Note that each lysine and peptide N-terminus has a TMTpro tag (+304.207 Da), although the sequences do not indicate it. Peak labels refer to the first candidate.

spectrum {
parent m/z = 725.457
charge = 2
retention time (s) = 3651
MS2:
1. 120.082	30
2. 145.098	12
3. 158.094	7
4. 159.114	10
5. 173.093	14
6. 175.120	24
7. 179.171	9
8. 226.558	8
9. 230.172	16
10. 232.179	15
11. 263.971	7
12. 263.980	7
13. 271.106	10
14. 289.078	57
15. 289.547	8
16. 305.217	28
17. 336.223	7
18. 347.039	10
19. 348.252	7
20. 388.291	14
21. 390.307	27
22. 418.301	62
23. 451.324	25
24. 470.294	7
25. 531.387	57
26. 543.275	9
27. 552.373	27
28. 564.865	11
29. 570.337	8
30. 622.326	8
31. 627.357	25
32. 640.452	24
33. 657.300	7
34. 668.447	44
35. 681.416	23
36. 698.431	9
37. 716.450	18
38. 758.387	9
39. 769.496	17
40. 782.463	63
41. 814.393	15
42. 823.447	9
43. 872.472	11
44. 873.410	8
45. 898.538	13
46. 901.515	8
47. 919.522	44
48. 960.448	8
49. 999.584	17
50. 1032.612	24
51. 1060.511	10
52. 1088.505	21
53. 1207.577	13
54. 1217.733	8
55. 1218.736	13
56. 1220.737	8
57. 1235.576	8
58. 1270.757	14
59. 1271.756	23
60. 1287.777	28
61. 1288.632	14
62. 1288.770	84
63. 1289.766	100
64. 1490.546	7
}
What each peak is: 451.324 [y1] | 552.373 [y2] | 681.416 [y3] | 782.463 [y4] | 919.522 [y5] | 1032.612 [y6] | 418.301 [b1] | 531.387 [b2] | 668.447 [b3] | 769.496 [b4] | 898.538 [b5] | 999.584 [b6] | 901.515 [y5-H2O] | 390.307 [a1] | 640.452 [a3] | 716.450 [prec-H2O++] | 305.217 [tag ion]
Suggested sequence: LLHTETK (firm)
Mods: only the fixed ones; Molecular formula: C53[13C]14H114N12[15N]4O18; Intensity explained: 40%; Source protein: Disks large-associated protein 2 (Dlgap2, Q8BJ42); Position in protein: 878-884; Stretches of unproven order: none

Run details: Sampled organism(s): Mus musculus. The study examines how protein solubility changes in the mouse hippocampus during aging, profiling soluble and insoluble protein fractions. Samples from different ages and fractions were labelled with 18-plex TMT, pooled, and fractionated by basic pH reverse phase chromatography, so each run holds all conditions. Conditions of this sample: run type: fraction series; material: hippocampus; fraction: 7. Digest: trypsin. Data were collected with HCD fragmentation on Orbitrap Exploris 480.